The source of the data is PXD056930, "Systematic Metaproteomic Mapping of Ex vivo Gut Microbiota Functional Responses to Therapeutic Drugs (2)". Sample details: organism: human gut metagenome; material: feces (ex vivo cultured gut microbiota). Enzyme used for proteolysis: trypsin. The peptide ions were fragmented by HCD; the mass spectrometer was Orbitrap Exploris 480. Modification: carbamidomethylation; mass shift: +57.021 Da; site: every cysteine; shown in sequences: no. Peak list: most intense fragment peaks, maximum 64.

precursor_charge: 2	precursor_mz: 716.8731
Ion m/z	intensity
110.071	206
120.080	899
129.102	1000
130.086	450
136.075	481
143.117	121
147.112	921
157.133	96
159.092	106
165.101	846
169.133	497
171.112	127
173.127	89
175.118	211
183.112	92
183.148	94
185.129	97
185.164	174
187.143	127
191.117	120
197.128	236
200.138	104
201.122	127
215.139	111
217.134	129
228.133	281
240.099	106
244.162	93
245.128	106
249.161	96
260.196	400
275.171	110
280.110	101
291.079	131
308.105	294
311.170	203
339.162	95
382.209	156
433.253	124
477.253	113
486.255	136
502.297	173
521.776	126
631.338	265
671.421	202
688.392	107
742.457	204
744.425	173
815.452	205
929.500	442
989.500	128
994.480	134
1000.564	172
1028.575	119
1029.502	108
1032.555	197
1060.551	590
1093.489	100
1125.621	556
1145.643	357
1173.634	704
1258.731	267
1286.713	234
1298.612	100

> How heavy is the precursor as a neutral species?
From (m/z − 1.00728) × 2 we get 1431.732 Da.

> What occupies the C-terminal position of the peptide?
K (lysine).

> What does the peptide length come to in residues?
Peptide length = 14 residues.

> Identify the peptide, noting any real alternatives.
FCPVNAIEGGLGAK
How sure: highly likely, 90%

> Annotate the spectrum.
129.102: y1-18
147.112: y1
120.080: immonium F
1125.621: y12
130.086: y1-17
929.500: y10
308.105: b2
228.133: internal GGL
631.338: y7
815.452: y9
311.170: internal PVN
744.425: y8
502.297: y6
382.209: internal PVNA
201.122: y2-17
1028.575: y11
275.171: y3
200.138: y2-18
280.110: a2

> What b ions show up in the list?
b2.